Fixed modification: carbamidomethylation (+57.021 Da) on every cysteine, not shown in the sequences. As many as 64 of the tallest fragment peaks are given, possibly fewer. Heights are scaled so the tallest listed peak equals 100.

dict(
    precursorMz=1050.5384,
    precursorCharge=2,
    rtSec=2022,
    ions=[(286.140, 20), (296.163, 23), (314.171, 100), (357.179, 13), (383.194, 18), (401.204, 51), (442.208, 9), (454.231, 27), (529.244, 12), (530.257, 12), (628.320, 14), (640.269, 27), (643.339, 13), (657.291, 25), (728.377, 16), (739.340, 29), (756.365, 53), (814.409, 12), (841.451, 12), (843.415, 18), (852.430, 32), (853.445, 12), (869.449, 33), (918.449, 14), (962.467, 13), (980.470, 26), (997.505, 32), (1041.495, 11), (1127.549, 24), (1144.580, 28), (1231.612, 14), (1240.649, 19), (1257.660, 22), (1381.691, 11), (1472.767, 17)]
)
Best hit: NTAQNQVIQFLNTGVASPTP
Confidence: high
Mods: none | Explained intensity: 86% | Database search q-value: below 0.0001 | From protein: Lipoprotein (BHS09_35340, A0AAE6G6H8) | Position in protein: 974-993 | Organism: Myxococcus xanthus
Peak identities:
internal SPT: 286.14
y3-H2O: 296.16
y3: 314.17
internal ASPT: 357.18
y4-H2O: 383.19
y4: 401.20
internal AQNQ: 442.21
y5-H2O: 454.23
b5: 529.24
y7: 628.32
b6-NH3: 640.27
b6: 657.29
b7-NH3: 739.34
b7: 756.37
a8: 841.45
y9: 843.42
b8-NH3: 852.43
b8: 869.45
b9-NH3: 980.47
b9: 997.51
b10-NH3: 1127.55
b10: 1144.58
y12: 1231.61
b11-NH3: 1240.65
b11: 1257.66
b13: 1472.77

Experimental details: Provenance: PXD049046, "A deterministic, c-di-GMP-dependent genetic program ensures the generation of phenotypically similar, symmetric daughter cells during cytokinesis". Origin (species): Myxococcus xanthus. Cells with biotin 100 µM and cephalexin 35 µg/ml for 4 h; RIPA lysis, streptavidin bead enrichment, on-bead trypsin digest, C18 desalting; nanoLC C18 40 min gradient, Orbitrap Exploris 480, data-dependent acquisition. Experimental condition: material: cells; treatment: biotin 100 µM and cephalexin 35 µg/ml; time: 4 h; medium: 1% CTT liquid medium; extract: streptavidin enrichment of biotinylated proteins, on-bead tryptic digest. Digestion protease: trypsin. Which instrument and fragmentation? Orbitrap Exploris 480 and HCD.